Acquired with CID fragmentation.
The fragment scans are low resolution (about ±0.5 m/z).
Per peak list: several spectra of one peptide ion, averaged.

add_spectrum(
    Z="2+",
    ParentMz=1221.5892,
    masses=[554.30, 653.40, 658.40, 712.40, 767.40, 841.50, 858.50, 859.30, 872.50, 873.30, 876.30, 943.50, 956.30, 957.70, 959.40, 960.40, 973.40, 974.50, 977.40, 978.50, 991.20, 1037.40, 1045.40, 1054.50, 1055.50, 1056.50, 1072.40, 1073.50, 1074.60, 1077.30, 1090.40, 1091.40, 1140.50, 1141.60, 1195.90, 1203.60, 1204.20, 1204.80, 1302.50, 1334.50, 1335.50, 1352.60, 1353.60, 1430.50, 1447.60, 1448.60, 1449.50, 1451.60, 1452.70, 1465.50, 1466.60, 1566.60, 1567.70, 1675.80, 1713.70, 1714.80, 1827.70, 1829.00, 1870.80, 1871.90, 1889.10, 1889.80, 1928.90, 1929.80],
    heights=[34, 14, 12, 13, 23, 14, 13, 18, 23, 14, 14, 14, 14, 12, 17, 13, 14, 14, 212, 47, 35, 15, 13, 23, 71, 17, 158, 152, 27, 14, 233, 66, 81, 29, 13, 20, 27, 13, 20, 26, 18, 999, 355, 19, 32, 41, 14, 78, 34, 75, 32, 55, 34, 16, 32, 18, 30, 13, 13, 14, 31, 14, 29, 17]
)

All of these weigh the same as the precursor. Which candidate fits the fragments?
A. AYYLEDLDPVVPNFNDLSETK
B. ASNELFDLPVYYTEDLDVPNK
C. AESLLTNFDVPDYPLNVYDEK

Chosen: C (AESLLTNFDVPDYPLNVYDEK).

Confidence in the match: 99%
Fragment matches: 554.30 [y4], 767.40 [y6], 977.40 [y8], 1140.50 [y9], 1352.60 [y11], 1451.60 [y12], 1566.60 [y13], 1713.70 [y14], 1827.70 [y15], 1928.90 [y16], 991.20 [b9], 1090.40 [b10], 1302.50 [b12], 1465.50 [b13], 1334.50 [y11-H2O], 1072.40 [b10-H2O], 1447.60 [b13-H2O], 1448.60 [b13-NH3], 978.50 [y8 M+1], 1091.40 [b10 M+1], 1141.60 [y9 M+1], 1353.60 [y11 M+1], 1449.50 [b13-NH3 M+1], 1452.70 [y12 M+1], 1466.60 [b13 M+1], 1567.70 [y13 M+1], 1714.80 [y14 M+1], 1929.80 [y16 M+1]